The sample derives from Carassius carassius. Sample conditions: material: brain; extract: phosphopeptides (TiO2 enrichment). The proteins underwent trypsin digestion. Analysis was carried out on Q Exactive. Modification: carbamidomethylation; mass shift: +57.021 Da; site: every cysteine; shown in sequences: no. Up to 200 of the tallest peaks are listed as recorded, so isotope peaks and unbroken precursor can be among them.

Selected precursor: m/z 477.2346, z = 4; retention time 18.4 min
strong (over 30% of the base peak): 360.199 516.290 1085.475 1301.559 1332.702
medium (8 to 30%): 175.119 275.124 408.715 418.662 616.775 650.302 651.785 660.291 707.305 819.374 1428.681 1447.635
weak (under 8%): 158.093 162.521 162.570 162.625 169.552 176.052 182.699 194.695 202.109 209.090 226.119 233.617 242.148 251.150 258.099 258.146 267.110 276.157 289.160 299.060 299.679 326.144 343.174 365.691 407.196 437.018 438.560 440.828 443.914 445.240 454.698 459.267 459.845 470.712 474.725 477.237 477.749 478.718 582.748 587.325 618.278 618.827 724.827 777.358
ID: HHETSNIHEFSAGVANR - 90%
Mods: none
Elemental formula: C80H120N28O27
Monoisotopic mass: 1904.8878 Da
Precursor error: +11.3 ppm
Matched intensity: 56%
Bond coverage: 10 of 16
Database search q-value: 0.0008
Precursor neutral mass: 1904.909 Da
Peptide ends: one end was not made by the enzyme
Marked peaks: [(360.199, "y3"), (1301.559, "b11-H2O"), (1085.475, "b9"), (516.290, "y5"), (175.119, "y1"), (1447.635, "b13"), (660.291, "b11²⁺"), (616.775, "b10²⁺"), (275.124, "b2"), (819.374, "b7"), (459.267, "y4"), (587.325, "y6"), (343.174, "y3-NH3"), (267.110, "internal HE"), (289.160, "y2"), (251.150, "internal IH"), (158.093, "y1-NH3")]